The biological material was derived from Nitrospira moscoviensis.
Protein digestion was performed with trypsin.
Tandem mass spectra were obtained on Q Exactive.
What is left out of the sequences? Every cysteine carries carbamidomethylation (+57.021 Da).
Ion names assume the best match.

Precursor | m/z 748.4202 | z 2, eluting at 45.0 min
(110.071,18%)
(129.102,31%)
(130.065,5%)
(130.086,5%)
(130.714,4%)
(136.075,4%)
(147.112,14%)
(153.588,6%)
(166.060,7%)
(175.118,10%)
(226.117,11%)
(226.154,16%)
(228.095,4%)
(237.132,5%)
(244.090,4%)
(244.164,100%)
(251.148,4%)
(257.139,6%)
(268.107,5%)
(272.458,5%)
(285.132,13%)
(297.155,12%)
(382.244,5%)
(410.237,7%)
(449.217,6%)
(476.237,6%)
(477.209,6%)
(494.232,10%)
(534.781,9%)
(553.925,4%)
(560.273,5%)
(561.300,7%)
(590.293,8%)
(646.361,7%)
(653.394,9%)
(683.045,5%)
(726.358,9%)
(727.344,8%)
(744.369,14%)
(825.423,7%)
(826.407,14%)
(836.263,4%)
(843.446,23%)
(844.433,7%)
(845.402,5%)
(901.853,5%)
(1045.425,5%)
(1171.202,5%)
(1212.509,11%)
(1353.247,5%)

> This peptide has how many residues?
14 amino acid residues.

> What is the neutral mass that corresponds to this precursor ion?
Neutral mass = 2 × (m/z − 1.00728) = 1494.826 Da.

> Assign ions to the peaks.
110.071 immonium H
129.102 y1-H2O
130.086 y1-NH3
147.112 y1
226.117 internal-PAG
226.154 y2-H2O
237.132 internal-HV
244.090 b2
244.164 y2
251.148 internal-LH
297.155 internal-PAGA
410.237 internal-PAGAI
477.209 b4-NH3
494.232 b4
534.781 b10++
561.300 b11-H2O++
590.293 b5-NH3
653.394 y7
726.358 b6-H2O
727.344 b6-NH3
744.369 b6
825.423 b7-H2O
826.407 b7-NH3
843.446 b7

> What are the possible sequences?
QDLHIHVPAGAIPK
Conf.: 99%
Next best: none